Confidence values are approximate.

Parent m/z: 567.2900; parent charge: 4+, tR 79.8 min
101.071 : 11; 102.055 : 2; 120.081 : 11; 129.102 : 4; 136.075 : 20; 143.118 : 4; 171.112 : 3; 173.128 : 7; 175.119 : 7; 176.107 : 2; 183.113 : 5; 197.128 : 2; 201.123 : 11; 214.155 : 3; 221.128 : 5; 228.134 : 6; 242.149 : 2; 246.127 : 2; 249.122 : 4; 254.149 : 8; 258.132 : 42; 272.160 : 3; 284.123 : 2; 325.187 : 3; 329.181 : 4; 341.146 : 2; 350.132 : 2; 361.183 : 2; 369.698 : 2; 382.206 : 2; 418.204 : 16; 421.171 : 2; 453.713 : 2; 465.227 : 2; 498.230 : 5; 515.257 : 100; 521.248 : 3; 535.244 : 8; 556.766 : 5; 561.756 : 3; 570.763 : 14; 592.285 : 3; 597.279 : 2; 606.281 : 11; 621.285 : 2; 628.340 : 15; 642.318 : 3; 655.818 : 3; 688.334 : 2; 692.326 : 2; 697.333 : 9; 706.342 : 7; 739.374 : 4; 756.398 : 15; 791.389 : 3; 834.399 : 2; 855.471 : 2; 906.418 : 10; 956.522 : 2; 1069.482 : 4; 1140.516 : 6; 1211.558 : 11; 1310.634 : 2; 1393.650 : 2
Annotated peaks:
101.071: immonium Q
102.055: immonium E
120.081: immonium F
136.075: immonium Y
143.118: internal GI-CO
171.112: internal GI
173.128: internal VT-CO
175.119: y1
183.113: internal VT-H2O
201.123: internal VT
214.155: internal QL-CO
221.128: a2
228.134: internal VQ
242.149: internal QL
249.122: b2
254.149: internal AVT-H2O
258.132: y5^2+
272.160: internal AVT
325.187: internal LPGG
329.181: internal TVQ
341.146: internal PGGE
350.132: internal DYA
361.183: y3
369.698: y7-H2O^2+
418.204: y4
421.171: internal DYAA
453.713: b8^2+
498.230: y5-NH3
515.257: y5
535.244: b9^2+
561.756: b10-H2O^2+
570.763: b10^2+
597.279: b11-H2O^2+
606.281: b11^2+
621.285: b5
628.340: y6
655.818: b12^2+
697.333: b13-H2O^2+
706.342: b13^2+
739.374: y7-NH3
756.398: y7
791.389: b7
855.471: y8
906.418: b8
956.522: y9
1069.482: b9
1140.516: b10
1211.558: b11
1310.634: b12
1393.650: b13-H2O
Ranking:
1. FTEKDGIDYAAVTVQLPGGER (prob. 0.99)
Modified residues: none
Theoretical neutral mass: 2265.1277 Da
Matched intensity: 92%
Bonds covered: 15 of 20
From protein: 33 kDa subunit of oxygen evolving system of photosystem II (AXG93_4295s1910, A0A176WD99)
Residues: 185-205
Measured neutral mass: 2265.131 Da

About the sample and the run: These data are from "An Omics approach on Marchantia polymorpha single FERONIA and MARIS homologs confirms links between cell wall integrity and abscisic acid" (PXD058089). The sample comes from Marchantia polymorpha. Sample details: run type: fraction series; material: thallus with rhizoids; pooled conditions: Tak-1, Tak-2, Mpfer-1, Mpmri-1; extract: strong cation exchange fractionation; fraction: SCX fraction 7. The peptides result from digestion with trypsin. The measurements used Q Exactive Plus as the mass spectrometer and HCD for fragmentation.